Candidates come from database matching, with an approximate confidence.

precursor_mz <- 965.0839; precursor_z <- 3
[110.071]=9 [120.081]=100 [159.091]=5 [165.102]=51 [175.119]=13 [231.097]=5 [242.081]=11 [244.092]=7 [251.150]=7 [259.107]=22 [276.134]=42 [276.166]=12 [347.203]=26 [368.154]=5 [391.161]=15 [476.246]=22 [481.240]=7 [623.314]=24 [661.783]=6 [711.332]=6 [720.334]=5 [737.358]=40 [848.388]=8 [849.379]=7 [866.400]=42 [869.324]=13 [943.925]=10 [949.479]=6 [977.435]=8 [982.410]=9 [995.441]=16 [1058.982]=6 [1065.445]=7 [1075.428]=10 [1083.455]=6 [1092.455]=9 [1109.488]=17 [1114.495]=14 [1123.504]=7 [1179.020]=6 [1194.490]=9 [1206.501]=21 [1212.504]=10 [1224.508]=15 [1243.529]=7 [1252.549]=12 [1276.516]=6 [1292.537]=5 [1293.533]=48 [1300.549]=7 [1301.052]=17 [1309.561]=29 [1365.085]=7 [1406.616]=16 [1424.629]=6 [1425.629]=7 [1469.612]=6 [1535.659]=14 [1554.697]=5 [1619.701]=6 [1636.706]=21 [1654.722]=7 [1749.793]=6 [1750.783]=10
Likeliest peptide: FQDEEQTEHLTELS(-h2o)DNEENFEATR (75%); alternatively FQDEEQTEHLTELSD(-h2o)NEENFEATR (15%)
Protein: Condensin complex subunit 3 (YCG1, Q06680) | Organism: Saccharomyces cerevisiae
Labelled peaks under the best match: 120.08 [immonium F]; 165.10 [y3-H2O++]; 1293.53 [y11]; 276.13 [b2]; 866.40 [y7]; 737.36 [y6]; 347.20 [y3]; 623.31 [y5]; 476.25 [y4]; 259.11 [b2-NH3]; 1206.50 [y10-H2O]; 1636.71 [y14]; 1109.49 [y9]; 1406.62 [y12]; 995.44 [y8]; 391.16 [b3]; 1224.51 [y10]; 1535.66 [y13]; 1114.50 [y19-NH3++]; 175.12 [y1]; 276.17 [y2]; 943.93 [y16++]; 1750.78 [y15 13C]; 110.07 [immonium H]; 1092.46 [y9-NH3]; 848.39 [y7-H2O]; 977.44 [y8-H2O]; 244.09 [QD internal]; 251.15 [HL internal]; 1365.09 [y23-NH3++]; 481.24 [TEHL internal]; 849.38 [y7-NH3]; 1243.53 [y21-NH3++]; 1469.61 [b12-H2O]; 1749.79 [y15]; 1276.52 [y11-NH3]; 1058.98 [y18++]; 1179.02 [y20-NH3++]; 720.33 [y6-NH3]; 368.15 [TEH internal]; 231.10 [TE internal]

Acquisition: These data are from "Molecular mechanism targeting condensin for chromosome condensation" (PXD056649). Sampled organism(s): Saccharomyces cerevisiae. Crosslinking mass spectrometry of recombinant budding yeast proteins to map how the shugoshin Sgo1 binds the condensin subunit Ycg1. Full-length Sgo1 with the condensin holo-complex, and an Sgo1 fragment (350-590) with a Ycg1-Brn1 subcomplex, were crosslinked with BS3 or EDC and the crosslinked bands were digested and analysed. Sample conditions: material: recombinant Sgo1 (350-590) with Ycg1 (6-932, delta 499-555)-Brn1 (384-529); treatment: BS3 crosslinking; extract: gel band, trypsin digest. The enzyme used for digestion was trypsin. Data were collected on Orbitrap Fusion Lumos.